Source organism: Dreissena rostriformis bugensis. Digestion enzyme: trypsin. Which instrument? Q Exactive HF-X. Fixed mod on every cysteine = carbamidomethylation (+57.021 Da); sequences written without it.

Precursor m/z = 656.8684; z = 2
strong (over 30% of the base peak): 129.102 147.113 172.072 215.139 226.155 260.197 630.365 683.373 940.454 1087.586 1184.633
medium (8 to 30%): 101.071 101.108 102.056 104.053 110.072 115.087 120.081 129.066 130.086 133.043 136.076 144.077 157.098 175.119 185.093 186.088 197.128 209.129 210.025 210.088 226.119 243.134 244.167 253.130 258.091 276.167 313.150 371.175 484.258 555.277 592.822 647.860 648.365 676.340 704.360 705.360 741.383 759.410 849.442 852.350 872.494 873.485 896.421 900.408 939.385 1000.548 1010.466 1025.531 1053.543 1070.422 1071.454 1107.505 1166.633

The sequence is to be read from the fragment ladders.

At charge 2+, a precursor m/z of 656.8684 gives a neutral mass of 1311.722 Da.

y series, C-terminal end first, starting from the mass of water plus a proton (19.018):
y1 147.113: +128.095 = K
y2 260.197: +113.084 = L/I
y? 630.365: +370.168 = a stretch of undetermined residues
y? 759.410: +129.045 = E
y? 872.494: +113.084 = L/I
y? 1000.548: +128.054 = a gap (could be Q, or A + G, in either order)
y? 1087.586: +87.038 = S
y? 1184.633: +97.047 = P
Mass difference, last y ion to MH+: 128.10 = K

b series, read from the N-terminus, starting from a proton (1.007):
b2 226.155: +225.148 = a gap (could be K + P, in either order)
b? 683.373: +457.218 = a stretch of undetermined residues
b? 940.454: +257.081 = a gap (could be C(+57.02) + P, in either order)
b? 1053.543: +113.089 = L/I
b? 1166.633: +113.090 = L/I
The gap from the last b ion to the whole peptide (MH+, less water) is 128.09, which corresponds to K

Putting the steps together: KPS<128.054>LE<257.081>LLK. This is not a full sequence. Leu and Ile weigh the same, so both are written L.

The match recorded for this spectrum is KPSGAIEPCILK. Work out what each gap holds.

128.054 Da is GA, whose residues add up to 128.059.
257.081 Da is PC(cam), whose residues add up to 257.083.
Total: 1311.722 Da calculated, 1311.722 Da from the precursor.

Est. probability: 0.99
Marked peaks:
* 147.113 = y1
* 260.197 = y2
* 630.365 = y5
* 759.410 = y6
* 872.494 = y7
* 1000.548 = y9
* 1087.586 = y10
* 1184.633 = y11
* 592.822 = y11^2
* 226.155 = b2
* 683.373 = b7
* 940.454 = b9
* 1053.543 = b10
* 1166.633 = b11
* 129.102 = y1-H2O
* 130.086 = y1-NH3
* 209.129 = b2-NH3
* 101.108 = a1
* 647.860 = p-H2O^2
* 101.071 = internal GA-CO
* 129.066 = internal GA
* 157.098 = internal PS-CO
* 185.093 = internal PS
* 215.139 = internal IE-CO
* 243.134 = internal IE
* 258.091 = internal PC
* 313.150 = internal PSGA
* 371.175 = internal PCI
* 484.258 = internal PCIL
* 555.277 = internal PSGAIE
* 102.056 = imm E
* 133.043 = imm C(cam)
* 648.365 = p-H2O^2 iso1